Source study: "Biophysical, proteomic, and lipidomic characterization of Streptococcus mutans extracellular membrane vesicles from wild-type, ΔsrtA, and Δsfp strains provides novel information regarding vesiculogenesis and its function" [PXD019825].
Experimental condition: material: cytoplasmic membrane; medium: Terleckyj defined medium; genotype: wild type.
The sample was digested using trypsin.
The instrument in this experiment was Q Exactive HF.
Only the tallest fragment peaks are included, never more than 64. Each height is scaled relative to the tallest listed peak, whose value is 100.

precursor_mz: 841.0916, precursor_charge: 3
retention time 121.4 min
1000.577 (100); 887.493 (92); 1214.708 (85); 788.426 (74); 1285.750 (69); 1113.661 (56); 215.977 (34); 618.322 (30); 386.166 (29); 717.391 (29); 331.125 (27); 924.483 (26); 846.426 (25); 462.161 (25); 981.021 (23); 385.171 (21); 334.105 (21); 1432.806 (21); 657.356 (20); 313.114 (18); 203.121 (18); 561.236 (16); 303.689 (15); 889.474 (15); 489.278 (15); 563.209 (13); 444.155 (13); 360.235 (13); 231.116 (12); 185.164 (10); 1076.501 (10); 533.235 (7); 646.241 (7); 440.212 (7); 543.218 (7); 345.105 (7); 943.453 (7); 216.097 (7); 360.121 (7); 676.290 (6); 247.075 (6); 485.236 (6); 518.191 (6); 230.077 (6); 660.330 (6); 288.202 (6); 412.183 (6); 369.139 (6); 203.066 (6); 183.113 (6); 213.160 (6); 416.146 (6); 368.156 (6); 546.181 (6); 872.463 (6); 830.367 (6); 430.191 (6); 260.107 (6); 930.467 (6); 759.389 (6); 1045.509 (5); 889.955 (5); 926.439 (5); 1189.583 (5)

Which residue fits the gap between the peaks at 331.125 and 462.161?
The match is methionine (M): gap 131.036, residue mass 131.040.

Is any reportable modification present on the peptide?
No reportable modification.

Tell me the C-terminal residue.
K (lysine).

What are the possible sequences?
GASDMVLADDNFATIIVAVEEGRK - secure

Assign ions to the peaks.
y(3) 360.235, y(4) 489.278, y(5) 618.322, y(6) 717.391, y(7) 788.426, y(8) 887.493, y(9) 1000.577, y(10) 1113.661, y(11) 1214.708, y(12) 1285.750, y(13) 1432.806, y(17)^2 924.483, y(18)^2 981.021, b(3) 216.097, b(4) 331.125, b(5) 462.161, b(6) 561.236, b(4)-18 313.114, b(5)-18 444.155, b(6)-18 543.218, a(6) 533.235, internal VL-28 185.164, internal SD 203.066, internal MV-28 203.121, internal VL 213.160, internal DN 230.077, internal MV 231.116, internal DM 247.075, internal SDM 334.105, internal DDN 345.105

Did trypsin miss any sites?
No cut occurred after R23, so the count is 1.

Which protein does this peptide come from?
P-type Ca(2+) transporter (IGS65_004415, A0AAX1K4V7), residues 650 to 673.